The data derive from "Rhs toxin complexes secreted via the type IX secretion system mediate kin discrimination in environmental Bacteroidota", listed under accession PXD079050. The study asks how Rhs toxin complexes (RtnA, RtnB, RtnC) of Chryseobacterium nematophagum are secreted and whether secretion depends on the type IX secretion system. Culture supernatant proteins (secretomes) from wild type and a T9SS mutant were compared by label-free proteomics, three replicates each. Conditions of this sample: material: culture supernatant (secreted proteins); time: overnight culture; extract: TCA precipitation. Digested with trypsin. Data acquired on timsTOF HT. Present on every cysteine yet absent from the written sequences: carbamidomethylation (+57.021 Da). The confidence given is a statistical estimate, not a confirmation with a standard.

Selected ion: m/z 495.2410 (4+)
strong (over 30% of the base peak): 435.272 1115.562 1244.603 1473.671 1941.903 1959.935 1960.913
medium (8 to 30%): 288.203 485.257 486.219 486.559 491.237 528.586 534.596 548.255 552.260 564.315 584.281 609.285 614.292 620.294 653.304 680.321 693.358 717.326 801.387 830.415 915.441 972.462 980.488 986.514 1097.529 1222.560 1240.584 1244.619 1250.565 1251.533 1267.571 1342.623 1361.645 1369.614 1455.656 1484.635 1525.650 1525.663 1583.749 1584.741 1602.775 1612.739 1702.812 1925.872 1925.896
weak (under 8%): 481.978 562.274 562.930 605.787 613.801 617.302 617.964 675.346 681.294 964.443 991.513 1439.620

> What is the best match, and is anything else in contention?
QFTKNDEERHEEFIR
Reliability: 0.99

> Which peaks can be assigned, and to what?
y2 at 288.203 | y3 at 435.272 | y12 3+ at 534.596 | y4 at 564.315 | y9-H2O 2+ at 613.801 | y9-NH3 2+ at 614.292 | y14 3+ at 617.302 | y5-H2O at 675.346 | y10 2+ at 680.321 | y5 at 693.358 | b6-NH3 at 717.326 | y12 2+ at 801.387 | y6 at 830.415 | y7 at 986.514 | y8 at 1115.562 | y9 at 1244.603 | b10-H2O at 1267.571 | y11-H2O at 1455.656 | y11 at 1473.671 | b12-H2O at 1525.663 | y12-H2O at 1583.749 | y12-NH3 at 1584.741 | y13 at 1702.812

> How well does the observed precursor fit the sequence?
Since the calculated m/z is 495.2408, the error works out to +0.4 ppm.

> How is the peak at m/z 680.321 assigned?
What appears at m/z 680.321 is y10 2+, namely the last 10 residues (DEERHEEFIR), charge 2+.